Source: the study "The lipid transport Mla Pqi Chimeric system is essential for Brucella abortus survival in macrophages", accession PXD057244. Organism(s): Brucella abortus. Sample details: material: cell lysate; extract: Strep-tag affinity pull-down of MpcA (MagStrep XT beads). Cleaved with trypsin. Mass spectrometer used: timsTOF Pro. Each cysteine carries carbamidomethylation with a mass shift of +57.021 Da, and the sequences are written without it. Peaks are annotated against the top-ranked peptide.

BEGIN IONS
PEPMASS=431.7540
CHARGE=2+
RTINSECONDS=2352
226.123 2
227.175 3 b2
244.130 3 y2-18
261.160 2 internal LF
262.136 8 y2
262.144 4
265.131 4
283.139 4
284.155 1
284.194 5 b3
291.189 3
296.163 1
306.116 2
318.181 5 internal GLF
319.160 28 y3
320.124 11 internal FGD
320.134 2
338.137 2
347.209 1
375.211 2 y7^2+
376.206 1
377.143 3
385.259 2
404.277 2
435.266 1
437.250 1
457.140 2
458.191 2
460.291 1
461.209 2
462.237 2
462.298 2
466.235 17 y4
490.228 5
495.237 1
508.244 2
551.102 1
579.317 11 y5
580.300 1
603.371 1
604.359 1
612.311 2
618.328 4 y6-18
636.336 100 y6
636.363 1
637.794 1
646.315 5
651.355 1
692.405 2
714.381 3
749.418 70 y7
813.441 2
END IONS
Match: ILGLFGDK
Posterior probability: 99%
Modified residues: none
Molecular formula: C41H67N9O11
Calculated mass: 861.4960 Da
Precursor mass error: -3.0 ppm
Intensity explained: 77%
Taxon: Brucella abortus
Neutral mass: 861.493 Da